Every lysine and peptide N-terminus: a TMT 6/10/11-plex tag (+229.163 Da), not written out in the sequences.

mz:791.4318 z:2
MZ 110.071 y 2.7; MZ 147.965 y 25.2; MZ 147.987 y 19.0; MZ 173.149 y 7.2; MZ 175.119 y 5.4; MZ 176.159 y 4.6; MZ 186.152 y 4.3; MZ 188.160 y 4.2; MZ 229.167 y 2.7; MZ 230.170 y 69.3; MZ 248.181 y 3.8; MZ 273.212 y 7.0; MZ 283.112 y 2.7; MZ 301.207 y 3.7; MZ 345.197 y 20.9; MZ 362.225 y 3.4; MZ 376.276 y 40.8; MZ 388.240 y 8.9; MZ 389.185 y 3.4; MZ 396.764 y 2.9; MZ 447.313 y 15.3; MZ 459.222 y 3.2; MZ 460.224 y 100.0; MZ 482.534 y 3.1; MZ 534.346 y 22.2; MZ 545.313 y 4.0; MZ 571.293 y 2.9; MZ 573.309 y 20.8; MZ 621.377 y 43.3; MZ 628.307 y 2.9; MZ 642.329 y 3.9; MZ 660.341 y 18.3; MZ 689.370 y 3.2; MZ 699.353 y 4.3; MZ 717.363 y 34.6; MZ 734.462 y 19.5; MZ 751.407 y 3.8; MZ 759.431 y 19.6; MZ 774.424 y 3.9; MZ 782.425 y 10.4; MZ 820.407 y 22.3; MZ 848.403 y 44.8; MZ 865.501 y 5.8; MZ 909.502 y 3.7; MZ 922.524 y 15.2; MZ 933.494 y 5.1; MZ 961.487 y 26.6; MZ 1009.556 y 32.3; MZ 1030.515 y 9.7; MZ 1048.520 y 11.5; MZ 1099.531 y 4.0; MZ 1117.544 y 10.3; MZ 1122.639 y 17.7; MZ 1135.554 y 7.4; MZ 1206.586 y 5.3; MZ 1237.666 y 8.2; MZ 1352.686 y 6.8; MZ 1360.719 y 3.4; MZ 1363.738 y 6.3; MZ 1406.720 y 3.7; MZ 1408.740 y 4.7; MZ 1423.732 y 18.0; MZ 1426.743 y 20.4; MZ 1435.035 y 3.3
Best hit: DDISGMISSAK
Conf.: secure, 99%
Could also be: -
Mods: only the fixed ones; Calculated monoisotopic mass: 1580.8486 Da; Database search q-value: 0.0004; Stretches of unproven order: none
Fragment matches:
b2	460.22
tag ion	230.17
b6	848.40
y4	621.38
y1	376.28
b5	717.36
y8	1009.56
b7	961.49
a6	820.41
y3	534.35
b1	345.20
b3	573.31
y5	734.46
b4	660.34
y9	1122.64
y2	447.31
y7	922.52
b8	1048.52
precursor-H2O(2+)	782.43
b9-H2O	1117.54
b8-H2O	1030.52
y10	1237.67
b9	1135.55
y6	865.50
b10	1206.59
a7	933.49
b5-H2O	699.35
a3	545.31
b4-H2O	642.33
internal ISGM	389.19
a5	689.37

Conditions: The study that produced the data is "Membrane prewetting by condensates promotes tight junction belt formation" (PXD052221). The biological material was derived from Canis lupus familiaris. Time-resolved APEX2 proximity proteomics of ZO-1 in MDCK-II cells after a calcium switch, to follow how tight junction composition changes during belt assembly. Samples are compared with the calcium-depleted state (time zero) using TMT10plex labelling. APEX2 biotin-phenol labelling, SP3 digestion with trypsin, TMT10plex labelling, high-pH fractionation into 6 fractions, nanoLC on Orbitrap Fusion Lumos, data-dependent acquisition. The sample: strain: MDCK-II. The peptides result from digestion with trypsin. Measured on Orbitrap Fusion Lumos.